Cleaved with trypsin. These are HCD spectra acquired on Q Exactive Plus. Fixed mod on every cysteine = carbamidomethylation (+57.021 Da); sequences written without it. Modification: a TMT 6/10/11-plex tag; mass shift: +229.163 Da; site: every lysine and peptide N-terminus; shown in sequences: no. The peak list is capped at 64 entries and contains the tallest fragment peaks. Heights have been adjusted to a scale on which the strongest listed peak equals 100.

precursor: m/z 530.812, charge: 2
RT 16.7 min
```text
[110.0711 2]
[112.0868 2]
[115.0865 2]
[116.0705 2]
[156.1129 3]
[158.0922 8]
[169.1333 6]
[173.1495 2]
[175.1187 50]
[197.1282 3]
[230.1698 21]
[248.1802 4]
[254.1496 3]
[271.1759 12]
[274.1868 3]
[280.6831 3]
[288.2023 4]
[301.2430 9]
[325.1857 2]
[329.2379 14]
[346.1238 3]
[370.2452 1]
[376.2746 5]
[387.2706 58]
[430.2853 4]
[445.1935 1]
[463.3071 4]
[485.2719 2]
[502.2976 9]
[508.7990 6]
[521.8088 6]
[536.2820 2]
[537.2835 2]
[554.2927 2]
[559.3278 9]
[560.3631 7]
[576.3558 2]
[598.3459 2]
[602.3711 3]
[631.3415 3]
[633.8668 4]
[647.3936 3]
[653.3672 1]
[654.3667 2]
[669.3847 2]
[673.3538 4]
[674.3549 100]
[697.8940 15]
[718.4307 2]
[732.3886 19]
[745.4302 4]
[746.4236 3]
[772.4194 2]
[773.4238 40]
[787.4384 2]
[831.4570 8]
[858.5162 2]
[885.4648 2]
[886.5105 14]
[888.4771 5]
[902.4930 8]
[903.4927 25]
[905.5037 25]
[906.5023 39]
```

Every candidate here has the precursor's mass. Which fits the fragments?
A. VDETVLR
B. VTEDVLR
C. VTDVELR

(B)
The b and y ion matches total 8 for A, 12 for B and 8 for C.

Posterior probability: 99%
Fragment assignments: 674.35 is b4 | 387.27 is y3 | 175.12 is y1 | 773.42 is b5 | 230.17 is tag ion | 732.39 is y6 | 886.51 is b6 | 329.24 is b1 | 271.18 is y2-NH3 | 559.33 is b3 | 502.30 is y4 | 301.24 is a1 | 158.09 is y1-NH3 | 521.81 is p-H2O 2+ | 430.29 is b2 | 745.43 is a5 | 288.20 is y2 | 346.12 is int. TED | 631.34 is y5 | 112.09 is R-NH3 immonium | 858.52 is a6 | 485.27 is y4-NH3 | 370.25 is y3-NH3 | 445.19 is int. TEDV